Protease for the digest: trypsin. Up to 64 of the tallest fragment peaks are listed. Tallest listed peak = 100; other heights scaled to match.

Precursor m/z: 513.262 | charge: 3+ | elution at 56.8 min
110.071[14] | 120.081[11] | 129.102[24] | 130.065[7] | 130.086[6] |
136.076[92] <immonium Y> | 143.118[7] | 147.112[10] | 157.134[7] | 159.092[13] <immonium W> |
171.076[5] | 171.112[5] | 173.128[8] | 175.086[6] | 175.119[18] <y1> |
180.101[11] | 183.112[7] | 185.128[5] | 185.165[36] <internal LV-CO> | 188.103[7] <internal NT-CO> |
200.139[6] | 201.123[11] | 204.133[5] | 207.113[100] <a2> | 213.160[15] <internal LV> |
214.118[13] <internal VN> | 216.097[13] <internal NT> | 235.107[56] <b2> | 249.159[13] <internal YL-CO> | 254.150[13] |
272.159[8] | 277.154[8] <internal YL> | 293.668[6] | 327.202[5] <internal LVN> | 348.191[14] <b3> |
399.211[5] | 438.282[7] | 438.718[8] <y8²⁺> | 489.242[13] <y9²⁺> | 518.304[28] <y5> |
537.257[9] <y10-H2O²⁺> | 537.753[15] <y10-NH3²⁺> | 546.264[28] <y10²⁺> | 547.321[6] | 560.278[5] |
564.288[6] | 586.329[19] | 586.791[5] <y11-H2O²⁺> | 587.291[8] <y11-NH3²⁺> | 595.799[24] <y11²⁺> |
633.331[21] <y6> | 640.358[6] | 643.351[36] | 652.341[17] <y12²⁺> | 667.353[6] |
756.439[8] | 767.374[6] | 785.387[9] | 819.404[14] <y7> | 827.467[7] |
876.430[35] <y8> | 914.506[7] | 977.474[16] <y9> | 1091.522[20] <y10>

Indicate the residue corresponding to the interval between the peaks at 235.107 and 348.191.
The peaks are 113.084 apart, matching leucine or isoleucine (L/I) with residue mass 113.084.

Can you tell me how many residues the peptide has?
Peptide length = 14 residues.

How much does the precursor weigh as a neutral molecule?
Taking the proton mass 1.00728 off the m/z and then multiplying by 3 gives 1536.764 Da.

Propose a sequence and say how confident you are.
1. AYLVNTGWN[+0.9840]GTGKR [99%]

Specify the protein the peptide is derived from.
Phosphoenolpyruvate carboxykinase (ATP) (pckA, Q8X733, Escherichia coli), residues 436 to 449.

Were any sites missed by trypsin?
Total missed: 1 (after K13).

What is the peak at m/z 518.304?
The ion observed at m/z 518.304 is y5. It represents the last 5 residues (GTGKR), charge 1+.

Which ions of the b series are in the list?
b2 and b3.